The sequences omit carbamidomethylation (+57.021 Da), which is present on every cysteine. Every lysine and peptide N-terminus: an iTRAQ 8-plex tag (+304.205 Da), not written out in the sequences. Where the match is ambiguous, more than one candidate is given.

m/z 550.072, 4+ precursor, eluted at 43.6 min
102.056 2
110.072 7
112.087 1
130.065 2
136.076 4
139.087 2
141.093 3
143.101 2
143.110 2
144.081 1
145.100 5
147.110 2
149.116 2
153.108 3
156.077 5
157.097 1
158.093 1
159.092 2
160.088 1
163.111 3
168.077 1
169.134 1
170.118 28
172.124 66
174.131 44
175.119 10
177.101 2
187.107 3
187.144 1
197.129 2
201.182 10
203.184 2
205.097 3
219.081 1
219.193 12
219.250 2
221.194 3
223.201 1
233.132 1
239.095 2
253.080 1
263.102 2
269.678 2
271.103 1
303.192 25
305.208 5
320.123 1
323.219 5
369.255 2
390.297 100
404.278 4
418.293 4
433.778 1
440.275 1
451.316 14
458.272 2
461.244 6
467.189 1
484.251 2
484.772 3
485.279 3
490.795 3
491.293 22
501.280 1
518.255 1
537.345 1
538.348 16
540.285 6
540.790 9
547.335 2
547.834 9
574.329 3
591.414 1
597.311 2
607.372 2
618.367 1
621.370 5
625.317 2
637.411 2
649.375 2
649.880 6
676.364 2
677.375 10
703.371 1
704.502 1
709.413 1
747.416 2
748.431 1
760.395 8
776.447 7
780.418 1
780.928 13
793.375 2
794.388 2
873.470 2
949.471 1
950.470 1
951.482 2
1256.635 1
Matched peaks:
451.316 → y1+
538.348 → y2+
269.678 → y2++
637.411 → y3+
369.255 → b1++
433.778 → b2++
491.293 → b3++
547.834 → b4++
621.370 → b5++
649.880 → b6++
780.928 → b8++
102.056 → imm E
Peptide matches:
1. KEDIFGFDVSK | near certain
Modifications: only the fixed ones | Calculated monoisotopic mass: 2196.2558 Da | Bonds covered: 9 of 10 | Protein match: Uncharacterized protein (C7M84_015402, A0A3R7MP64) | Species: Penaeus vannamei | Observed mass: 2196.259 Da

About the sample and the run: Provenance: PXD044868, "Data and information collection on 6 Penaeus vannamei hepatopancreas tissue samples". Taxonomy: Penaeus vannamei. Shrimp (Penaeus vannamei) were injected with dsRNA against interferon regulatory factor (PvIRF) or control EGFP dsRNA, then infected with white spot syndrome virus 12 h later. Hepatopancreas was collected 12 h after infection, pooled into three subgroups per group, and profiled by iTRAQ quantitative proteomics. Conditions of this sample: material: hepatopancreas; treatment: white spot syndrome virus infection; time: 12 h post infection. Enzyme: trypsin. Spectra were acquired on Q Exactive HF.